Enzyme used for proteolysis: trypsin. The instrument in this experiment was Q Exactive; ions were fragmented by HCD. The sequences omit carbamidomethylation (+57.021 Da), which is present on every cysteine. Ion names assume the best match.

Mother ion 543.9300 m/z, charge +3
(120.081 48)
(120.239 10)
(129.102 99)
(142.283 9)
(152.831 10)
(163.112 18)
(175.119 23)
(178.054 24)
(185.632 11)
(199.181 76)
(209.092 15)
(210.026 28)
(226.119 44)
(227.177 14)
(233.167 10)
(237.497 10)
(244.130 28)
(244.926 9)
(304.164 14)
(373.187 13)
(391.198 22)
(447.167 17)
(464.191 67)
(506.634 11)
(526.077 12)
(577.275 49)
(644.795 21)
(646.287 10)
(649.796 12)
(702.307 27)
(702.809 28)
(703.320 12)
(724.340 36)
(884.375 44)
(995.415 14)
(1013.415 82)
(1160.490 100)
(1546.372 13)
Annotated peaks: 175.119 (y1 +R), 304.164 (y2 +E), 464.191 (y3 +C), 577.275 (y4 +I), 724.340 (y5 +F), 884.375 (y6 +C), 1013.415 (y7 +E), 1160.490 (y8 +F), 644.795 (y9++ +K), 702.307 (y10++ +D), 227.177 (b2 +II), 447.167 (y3-NH3), 995.415 (y7-H2O), 199.181 (a2), 244.130 (int DK), 391.198 (int DKF), 120.081 (immonium F), 702.809 (y10++ isotope)
Peptide call: IIDKFECFICER
Confidence: 0.99
PTMs: only the fixed ones
Chemical formula: C72H112N18O21S2
Cleavages seen: 10 of 11
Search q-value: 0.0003